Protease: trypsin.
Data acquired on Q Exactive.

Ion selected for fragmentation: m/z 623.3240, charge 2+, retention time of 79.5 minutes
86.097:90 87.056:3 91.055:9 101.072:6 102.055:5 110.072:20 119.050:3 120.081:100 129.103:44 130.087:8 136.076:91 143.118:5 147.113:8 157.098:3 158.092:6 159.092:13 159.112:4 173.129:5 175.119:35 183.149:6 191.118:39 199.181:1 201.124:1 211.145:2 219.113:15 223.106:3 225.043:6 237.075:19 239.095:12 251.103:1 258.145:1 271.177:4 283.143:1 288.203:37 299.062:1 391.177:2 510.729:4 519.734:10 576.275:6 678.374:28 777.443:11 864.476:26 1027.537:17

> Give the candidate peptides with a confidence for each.
1. AFYSVGFWIR	confident

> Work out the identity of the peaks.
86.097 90 L/I immonium
87.056 3 none
91.055 9 none
101.072 6 none
102.055 5 none
110.072 20 none
119.050 3 none
120.081 100 F immonium
129.103 44 int VG-CO
130.087 8 none
136.076 91 Y immonium
143.118 5 none
147.113 8 none
157.098 3 int VG
158.092 6 y(1)-NH3
159.092 13 W immonium
159.112 4 none
173.129 5 none
175.119 35 y(1)
183.149 6 none
191.118 39 a(2)
199.181 1 none
201.124 1 none
211.145 2 none
219.113 15 b(2)
223.106 3 int YS-CO
225.043 6 none
237.075 19 none
239.095 12 none
251.103 1 int YS
258.145 1 none
271.177 4 y(2)-NH3
283.143 1 none
288.203 37 y(2)
299.062 1 none
391.177 2 int GFW
510.729 4 none
519.734 10 none
576.275 6 none
678.374 28 y(5)
777.443 11 y(6)
864.476 26 y(7)
1027.537 17 y(8)

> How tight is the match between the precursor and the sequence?
The m/z calculates to 623.3244, so the error is -0.6 ppm.

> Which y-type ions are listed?
y1, y2, y5, y6, y7 and y8.

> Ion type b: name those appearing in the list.
b2.

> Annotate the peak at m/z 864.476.
Identity of m/z 864.476: y(7) - the last 7 residues (SVGFWIR), charge 1+.